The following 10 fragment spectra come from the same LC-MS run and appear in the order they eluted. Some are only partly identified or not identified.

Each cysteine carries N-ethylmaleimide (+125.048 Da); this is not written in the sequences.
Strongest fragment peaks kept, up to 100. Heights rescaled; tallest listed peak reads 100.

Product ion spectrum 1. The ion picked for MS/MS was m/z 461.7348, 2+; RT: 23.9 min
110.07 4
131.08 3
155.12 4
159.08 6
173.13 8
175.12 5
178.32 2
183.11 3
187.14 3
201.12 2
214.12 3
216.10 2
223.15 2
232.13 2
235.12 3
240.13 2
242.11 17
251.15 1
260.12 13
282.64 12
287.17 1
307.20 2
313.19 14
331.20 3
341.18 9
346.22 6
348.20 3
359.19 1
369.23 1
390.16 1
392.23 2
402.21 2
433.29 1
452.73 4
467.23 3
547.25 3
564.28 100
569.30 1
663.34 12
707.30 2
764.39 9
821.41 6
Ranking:
1) TGTVPYER, 0.99
Modifications: none
Formula: C40H63N11O14
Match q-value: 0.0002
What each peak is: 131.08 a2, 159.08 b2, 173.13 internal TV-CO, 175.12 y1, 183.11 internal TV-H2O, 201.12 internal TV, 232.13 a3, 242.11 b3-H2O, 260.12 b3, 282.64 y4²⁺, 331.20 a4, 341.18 b4-H2O, 359.19 b4, 390.16 internal PYE, 402.21 y7-H2O²⁺, 452.73 p-H2O²⁺, 467.23 y3, 547.25 y4-NH3, 564.28 y4, 663.34 y5, 764.39 y6, 821.41 y7

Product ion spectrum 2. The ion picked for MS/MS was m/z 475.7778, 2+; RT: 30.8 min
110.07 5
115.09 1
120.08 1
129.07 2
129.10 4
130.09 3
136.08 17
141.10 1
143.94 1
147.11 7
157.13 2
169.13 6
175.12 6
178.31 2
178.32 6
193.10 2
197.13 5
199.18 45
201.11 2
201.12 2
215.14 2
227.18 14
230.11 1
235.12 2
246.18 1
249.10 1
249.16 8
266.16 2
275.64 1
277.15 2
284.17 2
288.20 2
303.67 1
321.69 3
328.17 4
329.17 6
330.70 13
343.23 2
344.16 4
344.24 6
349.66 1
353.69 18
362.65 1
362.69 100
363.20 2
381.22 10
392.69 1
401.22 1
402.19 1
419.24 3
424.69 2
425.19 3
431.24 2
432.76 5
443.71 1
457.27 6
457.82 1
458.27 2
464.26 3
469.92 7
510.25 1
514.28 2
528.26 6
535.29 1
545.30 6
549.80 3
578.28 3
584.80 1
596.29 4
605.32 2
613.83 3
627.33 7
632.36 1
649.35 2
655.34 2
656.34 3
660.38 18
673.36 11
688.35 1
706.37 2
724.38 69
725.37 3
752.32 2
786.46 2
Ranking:
1) LLPVM(ox)PHK, 0.99
Modifications: oxidation on M5
Formula: C44H75N11O10S
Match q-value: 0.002
What each peak is: 110.07 H immonium, 129.10 y1-H2O, 130.09 y1-NH3, 147.11 y1, 169.13 internal PV-CO, 197.13 internal PV, 199.18 a2, 227.18 b2, 235.12 internal PH, 266.16 y2-H2O, 284.17 y2, 330.70 y6-CH4SO²⁺, 344.16 internal PVM(ox), 362.69 y6²⁺, 381.22 y3, 419.24 y7²⁺, 464.26 y4-CH4SO, 510.25 y4-H2O, 528.26 y4, 578.28 internal PVM(ox)PH, 627.33 y5, 660.38 y6-CH4SO, 724.38 y6

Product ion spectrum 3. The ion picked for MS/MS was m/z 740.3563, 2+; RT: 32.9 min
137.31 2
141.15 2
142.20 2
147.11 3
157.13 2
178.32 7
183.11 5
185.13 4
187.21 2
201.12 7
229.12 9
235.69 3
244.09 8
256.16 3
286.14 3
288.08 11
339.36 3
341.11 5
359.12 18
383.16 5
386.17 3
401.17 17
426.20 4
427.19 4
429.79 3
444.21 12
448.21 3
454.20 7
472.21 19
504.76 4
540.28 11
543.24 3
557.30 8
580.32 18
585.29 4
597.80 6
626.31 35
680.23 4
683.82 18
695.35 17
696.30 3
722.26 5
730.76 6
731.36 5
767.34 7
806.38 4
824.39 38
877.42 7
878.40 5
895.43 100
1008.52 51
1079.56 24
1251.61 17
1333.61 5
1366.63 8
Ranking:
1) LDGDALAEDNYRK, 0.99
Modifications: none
Formula: C62H98N18O24
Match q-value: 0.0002
What each peak is: 147.11 y1, 157.13 internal AL-CO, 185.13 internal AL, 201.12 a2, 229.12 b2, 244.09 internal GDA, 286.14 b3, 288.08 internal DGD, 341.11 internal EDN-H2O, 359.12 internal EDN, 383.16 b4-H2O, 401.17 b4, 444.21 a5, 454.20 b5-H2O, 472.21 b5, 504.76 y8²⁺, 540.28 y9²⁺, 557.30 a6, 580.32 y4, 585.29 b6, 597.80 y10²⁺, 626.31 y11²⁺, 683.82 y12²⁺, 695.35 y5, 731.36 p-H2O²⁺, 806.38 y6-H2O, 824.39 y6, 877.42 y7-H2O, 878.40 y7-NH3, 895.43 y7, 1008.52 y8, 1079.56 y9, 1251.61 y11, 1333.61 b12, 1366.63 y12

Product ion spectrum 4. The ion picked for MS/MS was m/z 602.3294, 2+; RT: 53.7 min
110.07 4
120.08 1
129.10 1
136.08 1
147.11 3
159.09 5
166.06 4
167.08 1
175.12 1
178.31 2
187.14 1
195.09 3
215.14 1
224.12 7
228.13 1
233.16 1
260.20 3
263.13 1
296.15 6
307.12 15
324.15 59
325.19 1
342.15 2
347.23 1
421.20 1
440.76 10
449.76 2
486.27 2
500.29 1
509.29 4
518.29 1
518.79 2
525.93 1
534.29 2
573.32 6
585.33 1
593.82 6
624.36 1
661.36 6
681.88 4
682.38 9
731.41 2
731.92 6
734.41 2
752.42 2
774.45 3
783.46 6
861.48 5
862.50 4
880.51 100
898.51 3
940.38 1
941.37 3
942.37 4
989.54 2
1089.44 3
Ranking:
1) WHPPLPESLK, 0.99
Modifications: none
Formula: C58H86N14O14
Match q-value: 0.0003
What each peak is: 110.07 H immonium, 129.10 y1-H2O, 147.11 y1, 159.09 W immonium, 260.20 y2, 296.15 a2, 324.15 b2, 347.23 y3, 421.20 b3, 440.76 y8²⁺, 500.29 y9-H2O²⁺, 509.29 y9²⁺, 534.29 internal PPLPE, 573.32 y5, 593.82 p-NH3²⁺, 783.46 y7, 862.50 y8-H2O, 880.51 y8

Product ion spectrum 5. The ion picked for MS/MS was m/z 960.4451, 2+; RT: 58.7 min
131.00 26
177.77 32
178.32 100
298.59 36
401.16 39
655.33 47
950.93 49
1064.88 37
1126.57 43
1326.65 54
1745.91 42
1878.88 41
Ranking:
1) ANMNYAENMLLSHANAR, 0.60
What each peak is: 655.33 y6, 1126.57 y10, 1326.65 y12

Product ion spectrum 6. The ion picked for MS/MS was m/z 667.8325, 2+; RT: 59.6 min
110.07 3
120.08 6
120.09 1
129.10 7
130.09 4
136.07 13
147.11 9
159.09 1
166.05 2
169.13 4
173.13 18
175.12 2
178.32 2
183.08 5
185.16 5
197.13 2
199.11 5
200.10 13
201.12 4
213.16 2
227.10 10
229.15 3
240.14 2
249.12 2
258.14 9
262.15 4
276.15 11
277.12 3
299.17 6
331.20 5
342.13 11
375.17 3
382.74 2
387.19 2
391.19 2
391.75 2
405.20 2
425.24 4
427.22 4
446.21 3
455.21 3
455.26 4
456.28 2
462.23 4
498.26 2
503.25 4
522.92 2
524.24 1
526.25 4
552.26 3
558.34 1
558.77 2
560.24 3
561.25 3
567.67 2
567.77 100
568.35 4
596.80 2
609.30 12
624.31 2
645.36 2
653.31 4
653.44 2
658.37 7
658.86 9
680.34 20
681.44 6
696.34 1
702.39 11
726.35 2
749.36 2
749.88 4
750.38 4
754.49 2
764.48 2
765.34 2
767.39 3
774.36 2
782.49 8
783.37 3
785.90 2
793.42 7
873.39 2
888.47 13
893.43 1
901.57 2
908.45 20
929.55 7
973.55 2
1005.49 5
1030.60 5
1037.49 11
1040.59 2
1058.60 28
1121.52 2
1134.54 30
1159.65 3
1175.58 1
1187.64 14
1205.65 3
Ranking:
1) SIPEDIAFAESR, 0.99
Modifications: none
Formula: C58H91N15O21
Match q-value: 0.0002
What each peak is: 120.08 F immonium, 173.13 a2, 175.12 y1, 199.11 internal PE-CO, 201.12 b2, 227.10 internal PE, 262.15 y2, 342.13 internal PED, 391.19 y3, 427.22 b4, 446.21 y8-NH3²⁺, 462.23 y4, 526.25 internal PEDIA, 558.77 y10-H2O²⁺, 567.77 y10²⁺, 609.30 y5, 680.34 y6, 793.42 y7, 908.45 y8, 1037.49 y9, 1134.54 y10

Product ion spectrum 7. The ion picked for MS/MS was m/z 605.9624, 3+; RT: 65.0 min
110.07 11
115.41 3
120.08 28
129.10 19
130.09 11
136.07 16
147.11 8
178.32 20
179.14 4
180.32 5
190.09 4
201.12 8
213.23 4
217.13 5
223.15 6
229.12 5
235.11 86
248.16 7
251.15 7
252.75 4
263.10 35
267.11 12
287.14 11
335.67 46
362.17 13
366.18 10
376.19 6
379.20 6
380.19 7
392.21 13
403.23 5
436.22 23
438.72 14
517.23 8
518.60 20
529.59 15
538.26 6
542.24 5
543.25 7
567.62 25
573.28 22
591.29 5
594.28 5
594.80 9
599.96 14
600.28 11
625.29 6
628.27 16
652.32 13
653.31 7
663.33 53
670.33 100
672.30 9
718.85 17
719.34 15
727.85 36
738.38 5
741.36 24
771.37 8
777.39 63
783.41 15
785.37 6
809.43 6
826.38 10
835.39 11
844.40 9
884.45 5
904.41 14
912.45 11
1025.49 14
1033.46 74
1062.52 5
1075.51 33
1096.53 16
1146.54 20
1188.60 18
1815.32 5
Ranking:
1) DFVEHLYELPHGMTK, 0.99
Modifications: none
Formula: C83H122N20O24S
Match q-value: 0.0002
What each peak is: 110.07 H immonium, 120.08 F immonium, 129.10 y1-H2O, 130.09 y1-NH3, 136.07 Y immonium, 147.11 y1, 201.12 internal VE-CO, 223.15 internal HL-CO, 229.12 internal VE, 235.11 a2, 248.16 y2, 251.15 internal HL, 263.10 b2, 267.11 internal EH, 287.14 y5²⁺, 335.67 y6²⁺, 362.17 b3, 366.18 internal VEH, 376.19 internal FVE, 379.20 y3, 380.19 internal EHL, 392.21 y7²⁺, 436.22 y4, 517.23 b8²⁺, 518.60 y13³⁺, 538.26 y9²⁺, 543.25 internal EHLY, 567.62 y14³⁺, 573.28 y5, 594.80 y10²⁺, 599.96 p-H2O³⁺, 600.28 p-NH3³⁺, 628.27 b5, 652.32 y6-H2O, 653.31 y6-NH3, 663.33 y11²⁺, 670.33 y6, 718.85 y12-H2O²⁺, 719.34 b12²⁺, 727.85 y12²⁺, 741.36 b6, 777.39 y13²⁺, 783.41 y7, 826.38 b14-H2O²⁺, 835.39 b14²⁺, 904.41 b7, 912.45 y8, 1033.46 b8, 1075.51 y9, 1146.54 b9, 1188.60 y10

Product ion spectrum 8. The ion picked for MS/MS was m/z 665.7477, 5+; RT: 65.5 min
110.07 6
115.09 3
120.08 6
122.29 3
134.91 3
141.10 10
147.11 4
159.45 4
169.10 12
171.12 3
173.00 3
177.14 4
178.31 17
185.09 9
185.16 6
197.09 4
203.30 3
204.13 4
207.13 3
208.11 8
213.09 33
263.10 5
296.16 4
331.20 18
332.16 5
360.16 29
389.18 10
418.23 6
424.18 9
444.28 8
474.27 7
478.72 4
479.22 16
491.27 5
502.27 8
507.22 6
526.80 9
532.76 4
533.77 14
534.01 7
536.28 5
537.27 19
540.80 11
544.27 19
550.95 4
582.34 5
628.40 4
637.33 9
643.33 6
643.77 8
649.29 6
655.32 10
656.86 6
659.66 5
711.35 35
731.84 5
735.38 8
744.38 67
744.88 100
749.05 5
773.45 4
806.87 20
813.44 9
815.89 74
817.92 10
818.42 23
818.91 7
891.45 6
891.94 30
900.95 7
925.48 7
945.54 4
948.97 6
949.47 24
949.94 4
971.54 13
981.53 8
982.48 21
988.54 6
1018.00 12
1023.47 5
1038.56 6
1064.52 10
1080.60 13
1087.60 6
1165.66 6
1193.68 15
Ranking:
1) FRQGPLGGPAVLPAYGLPAGGFHPSPAHAASNGR, 0.90
Modifications: none
Formula: C151H226N46O40
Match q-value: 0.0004
What each peak is: 110.07 H immonium, 120.08 F immonium, 208.11 b3-NH3²⁺, 332.16 internal PAY, 389.18 internal PAYG, 491.27 b10²⁺, 502.27 internal PAYGL, 532.76 y11²⁺, 540.80 b11²⁺, 544.27 y17³⁺, 655.32 y20³⁺, 711.35 y22³⁺, 731.84 y15²⁺, 749.05 y23³⁺, 813.44 b8, 815.89 y17²⁺, 891.94 y19-H2O²⁺, 900.95 y19²⁺, 949.47 y10-H2O, 981.53 b10, 982.48 y20²⁺, 1018.00 y21²⁺, 1064.52 y11, 1080.60 b11, 1193.68 b12

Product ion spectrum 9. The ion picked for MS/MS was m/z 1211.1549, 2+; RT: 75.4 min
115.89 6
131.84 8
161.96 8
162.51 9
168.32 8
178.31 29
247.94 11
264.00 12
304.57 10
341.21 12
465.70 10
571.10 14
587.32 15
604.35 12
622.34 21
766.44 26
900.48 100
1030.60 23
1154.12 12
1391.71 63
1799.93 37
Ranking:
1) NPPISLPPTIPPGSATDPQLSPPK, 0.60
What each peak is: 341.21 y3, 604.35 b6-H2O, 622.34 b6, 766.44 y7, 900.48 y18²⁺, 1030.60 b10, 1154.12 y23²⁺, 1391.71 y14, 1799.93 y18

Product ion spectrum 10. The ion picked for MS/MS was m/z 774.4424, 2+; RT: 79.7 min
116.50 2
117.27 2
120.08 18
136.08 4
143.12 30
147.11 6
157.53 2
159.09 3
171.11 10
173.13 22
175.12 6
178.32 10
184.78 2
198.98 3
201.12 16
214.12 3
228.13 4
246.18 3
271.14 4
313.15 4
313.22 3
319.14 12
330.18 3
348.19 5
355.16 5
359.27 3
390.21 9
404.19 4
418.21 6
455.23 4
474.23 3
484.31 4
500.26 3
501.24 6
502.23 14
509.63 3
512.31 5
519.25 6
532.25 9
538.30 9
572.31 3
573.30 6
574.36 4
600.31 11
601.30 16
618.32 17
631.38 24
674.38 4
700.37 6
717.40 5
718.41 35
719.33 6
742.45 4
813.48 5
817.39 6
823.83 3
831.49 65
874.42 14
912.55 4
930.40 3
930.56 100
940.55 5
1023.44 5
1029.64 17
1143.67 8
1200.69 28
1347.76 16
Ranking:
1) SLFGNVVLSGGGTLVK, 0.99
Modifications: none
Formula: C70H118N18O21
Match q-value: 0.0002
What each peak is: 120.08 F immonium, 147.11 y1, 173.13 a2, 201.12 b2, 214.12 internal NV, 246.18 y2, 271.14 internal GNV, 319.14 internal FGN, 330.18 b3-H2O, 348.19 b3, 359.27 y3, 418.21 internal FGNV, 501.24 b5-H2O, 502.23 b5-NH3, 519.25 b5, 574.36 y6, 600.31 b6-H2O, 601.30 b6-NH3, 618.32 b6, 631.38 y7, 674.38 y14²⁺, 700.37 b7-NH3, 717.40 b7, 718.41 y8, 813.48 y9-H2O, 831.49 y9, 912.55 y10-H2O, 930.56 y10, 1029.64 y11, 1143.67 y12, 1200.69 y13, 1347.76 y14

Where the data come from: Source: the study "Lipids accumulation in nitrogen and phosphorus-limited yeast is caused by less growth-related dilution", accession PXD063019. The study's record names Yarrowia lipolytica and Rhodotorula toruloides. Sample details: strain: IFO0880; material: cells; method: label-free data-dependent acquisition, Orbitrap Fusion Lumos. Proteins were proteolysed with trypsin. Fragmentation | HCD.